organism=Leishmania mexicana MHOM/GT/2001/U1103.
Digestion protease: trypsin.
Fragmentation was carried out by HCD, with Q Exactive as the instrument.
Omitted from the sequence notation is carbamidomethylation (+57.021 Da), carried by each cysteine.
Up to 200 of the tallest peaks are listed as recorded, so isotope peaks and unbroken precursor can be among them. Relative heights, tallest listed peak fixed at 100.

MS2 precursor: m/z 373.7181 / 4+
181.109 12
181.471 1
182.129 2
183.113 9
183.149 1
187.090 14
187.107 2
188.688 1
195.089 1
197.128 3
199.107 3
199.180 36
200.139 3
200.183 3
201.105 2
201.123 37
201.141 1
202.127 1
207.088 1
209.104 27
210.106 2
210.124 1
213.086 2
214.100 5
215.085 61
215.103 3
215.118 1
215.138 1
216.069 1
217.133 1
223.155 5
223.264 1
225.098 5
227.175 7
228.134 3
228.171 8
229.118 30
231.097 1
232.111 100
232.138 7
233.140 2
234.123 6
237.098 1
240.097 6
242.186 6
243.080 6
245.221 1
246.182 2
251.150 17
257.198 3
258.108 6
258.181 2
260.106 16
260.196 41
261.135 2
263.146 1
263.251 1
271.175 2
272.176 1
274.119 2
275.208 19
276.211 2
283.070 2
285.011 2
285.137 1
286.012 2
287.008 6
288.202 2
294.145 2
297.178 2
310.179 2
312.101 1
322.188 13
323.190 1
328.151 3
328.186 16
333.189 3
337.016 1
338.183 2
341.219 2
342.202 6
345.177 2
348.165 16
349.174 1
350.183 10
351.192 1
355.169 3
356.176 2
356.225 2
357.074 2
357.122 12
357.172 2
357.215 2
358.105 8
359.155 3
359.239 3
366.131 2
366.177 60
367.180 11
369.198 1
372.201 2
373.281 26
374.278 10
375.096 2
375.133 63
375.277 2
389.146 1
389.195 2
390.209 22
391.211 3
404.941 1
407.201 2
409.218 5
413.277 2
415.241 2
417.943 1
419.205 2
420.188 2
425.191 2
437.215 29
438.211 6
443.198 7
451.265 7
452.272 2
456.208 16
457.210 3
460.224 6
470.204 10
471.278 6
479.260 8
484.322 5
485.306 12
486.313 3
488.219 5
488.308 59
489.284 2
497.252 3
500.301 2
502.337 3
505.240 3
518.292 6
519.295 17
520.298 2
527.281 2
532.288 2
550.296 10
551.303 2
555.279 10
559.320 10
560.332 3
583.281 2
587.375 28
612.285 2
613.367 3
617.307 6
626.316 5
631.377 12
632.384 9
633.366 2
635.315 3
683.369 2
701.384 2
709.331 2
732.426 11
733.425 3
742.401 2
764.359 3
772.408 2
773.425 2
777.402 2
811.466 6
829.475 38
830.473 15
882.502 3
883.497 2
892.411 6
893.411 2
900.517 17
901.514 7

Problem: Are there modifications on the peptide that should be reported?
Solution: No, there is none to report.

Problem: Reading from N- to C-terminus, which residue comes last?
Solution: K, lysine.

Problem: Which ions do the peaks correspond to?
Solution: 199.18 is a2; 200.18 is a2 M+1; 227.18 is b2; 257.20 is y2-H2O; 258.18 is y2-NH3; 275.21 is y2; 276.21 is y2 M+1; 342.20 is b3; 415.24 is y7^2; 484.32 is y4-H2O; 485.31 is y4-NH3; 486.31 is y4-NH3 M+1; 502.34 is y4; 519.30 is y9^2; 613.37 is y5-H2O; 631.38 is y5; 632.38 is y5 M+1; 732.43 is y6; 733.43 is y6 M+1; 811.47 is y7-H2O; 829.48 is y7; 830.47 is y7 M+1; 882.50 is y8-H2O; 900.52 is y8; 901.51 is y8 M+1

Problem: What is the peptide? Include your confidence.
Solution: IIDLHAPTEQVKK, 0.99

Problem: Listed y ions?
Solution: y2, y4, y5, y6, y7, y8 and y9.

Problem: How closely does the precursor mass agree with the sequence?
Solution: m/z (calc) = 373.7187; error = -1.6 ppm.